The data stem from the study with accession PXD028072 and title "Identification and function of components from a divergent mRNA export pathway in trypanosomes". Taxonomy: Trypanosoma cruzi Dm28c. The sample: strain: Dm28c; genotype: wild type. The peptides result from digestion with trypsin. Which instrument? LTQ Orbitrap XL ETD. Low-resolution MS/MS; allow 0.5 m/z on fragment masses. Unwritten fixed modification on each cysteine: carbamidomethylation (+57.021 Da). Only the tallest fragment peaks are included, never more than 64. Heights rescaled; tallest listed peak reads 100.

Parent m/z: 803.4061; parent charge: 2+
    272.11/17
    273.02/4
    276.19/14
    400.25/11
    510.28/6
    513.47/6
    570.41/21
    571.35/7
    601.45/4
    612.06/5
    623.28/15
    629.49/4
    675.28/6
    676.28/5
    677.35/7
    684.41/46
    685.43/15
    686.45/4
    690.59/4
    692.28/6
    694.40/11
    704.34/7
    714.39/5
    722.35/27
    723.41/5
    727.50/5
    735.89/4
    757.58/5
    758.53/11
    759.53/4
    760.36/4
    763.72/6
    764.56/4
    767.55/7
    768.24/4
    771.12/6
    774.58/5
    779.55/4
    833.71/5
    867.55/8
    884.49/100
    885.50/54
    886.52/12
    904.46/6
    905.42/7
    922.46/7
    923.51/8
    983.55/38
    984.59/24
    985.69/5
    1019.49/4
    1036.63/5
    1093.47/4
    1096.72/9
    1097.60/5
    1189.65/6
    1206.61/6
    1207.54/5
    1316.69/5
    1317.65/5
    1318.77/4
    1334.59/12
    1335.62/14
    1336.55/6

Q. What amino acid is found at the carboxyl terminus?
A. Arginine [R].

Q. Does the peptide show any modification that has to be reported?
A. Modifications to report: none.

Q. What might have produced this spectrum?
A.
- YGECLVSLNGLQPR, confident

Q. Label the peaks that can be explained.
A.
272.11: y_2
400.25: y_3
513.47: y_4
570.41: y_5
684.41: y_6
884.49: y_8
983.55: y_9
1096.72: y_10
510.28: b_4
623.28: b_5
722.35: b_6
922.46: b_8
1036.63: b_9
1093.47: b_10
1206.61: b_11
1334.59: b_12
867.55: y_8-NH3
704.34: b_6-H2O
904.46: b_8-H2O
1019.49: b_9-NH3
1189.65: b_11-NH3
1316.69: b_12-H2O
1317.65: b_12-NH3
694.40: a_6
571.35: y_5 isotope
685.43: y_6 isotope
723.41: b_6 isotope
885.50: y_8 isotope
984.59: y_9 isotope
1097.60: y_10 isotope
1207.54: b_11 isotope
1318.77: b_12-NH3 isotope

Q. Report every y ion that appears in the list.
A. y2, y3, y4, y5, y6, y8, y9 and y10.

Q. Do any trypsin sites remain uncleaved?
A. None were missed.